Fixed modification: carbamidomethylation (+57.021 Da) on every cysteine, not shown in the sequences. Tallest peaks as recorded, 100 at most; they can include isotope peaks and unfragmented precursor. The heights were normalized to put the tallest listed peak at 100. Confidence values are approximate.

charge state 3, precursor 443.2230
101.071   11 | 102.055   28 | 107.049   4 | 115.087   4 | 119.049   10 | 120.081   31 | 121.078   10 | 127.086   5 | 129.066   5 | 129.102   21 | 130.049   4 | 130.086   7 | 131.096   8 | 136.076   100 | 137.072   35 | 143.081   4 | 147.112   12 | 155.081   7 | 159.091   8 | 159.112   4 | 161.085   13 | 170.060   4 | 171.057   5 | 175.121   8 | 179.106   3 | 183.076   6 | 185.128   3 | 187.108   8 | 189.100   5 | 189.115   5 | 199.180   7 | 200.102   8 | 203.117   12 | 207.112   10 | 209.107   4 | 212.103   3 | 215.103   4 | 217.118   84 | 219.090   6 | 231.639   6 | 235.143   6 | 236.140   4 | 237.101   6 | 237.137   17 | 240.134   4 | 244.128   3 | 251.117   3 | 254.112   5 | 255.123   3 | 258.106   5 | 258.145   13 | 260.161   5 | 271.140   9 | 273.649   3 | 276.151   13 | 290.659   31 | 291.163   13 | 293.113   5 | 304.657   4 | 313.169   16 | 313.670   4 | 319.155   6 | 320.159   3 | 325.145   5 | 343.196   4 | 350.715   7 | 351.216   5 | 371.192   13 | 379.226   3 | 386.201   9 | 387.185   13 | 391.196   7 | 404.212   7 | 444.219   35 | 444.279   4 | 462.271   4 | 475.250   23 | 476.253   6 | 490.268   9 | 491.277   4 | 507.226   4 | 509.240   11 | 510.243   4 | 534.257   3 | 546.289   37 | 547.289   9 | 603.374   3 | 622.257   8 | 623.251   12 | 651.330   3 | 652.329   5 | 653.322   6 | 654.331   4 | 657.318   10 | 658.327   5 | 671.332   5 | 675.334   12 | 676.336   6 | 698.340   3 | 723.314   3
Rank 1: FKDVYEAAQEK, secure
Mods: none | Monoisotopic mass: 1326.6456 Da | Mass error: +1.2 ppm | Explained intensity: 41% | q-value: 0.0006 | Neutral mass: 1326.647 Da | Order not shown by the fragments: F1-D3
Ions assigned:
- y1, 147.112
- y2, 276.151
- y3, 404.212
- y4, 475.250
- y5, 546.289
- y5²⁺, 273.649
- y6, 675.334
- b3, 391.196
- b4, 490.268
- b5, 653.322
- y1-H2O, 129.102
- y1-NH3, 130.086
- y2-H2O, 258.145
- y3-H2O, 386.201
- y3-NH3, 387.185
- y6-H2O, 657.318
- a4, 462.271
- internal AAQ, 271.140
- internal KDV, 343.196
- Q immonium, 101.071
- E immonium, 102.055
- F immonium, 120.081
- Y immonium, 136.076
- y4 13C, 476.253
- y5 13C, 547.289
- b5 13C, 654.331
- y6-H2O 13C, 658.327
- y6 13C, 676.336

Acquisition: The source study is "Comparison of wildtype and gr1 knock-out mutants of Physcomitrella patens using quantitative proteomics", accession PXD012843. Taxon: Physcomitrium patens. The study asks how loss of the plastid/mitochondrial glutathione reductase GR1 affects the moss proteome and redox balance. Wild-type background (redox sensor line) and gr1 knockout protonema were metabolically labelled with 15N and mixed, under low light or after 1 h of high light, with one label swap per light condition. Conditions of this sample: material: protonema; treatment: low light; mixed genotypes: wild type background (plastid roGFP2 sensor line) and gr1 knockout. Protease for the digest: trypsin. Data were collected with HCD fragmentation on Q Exactive.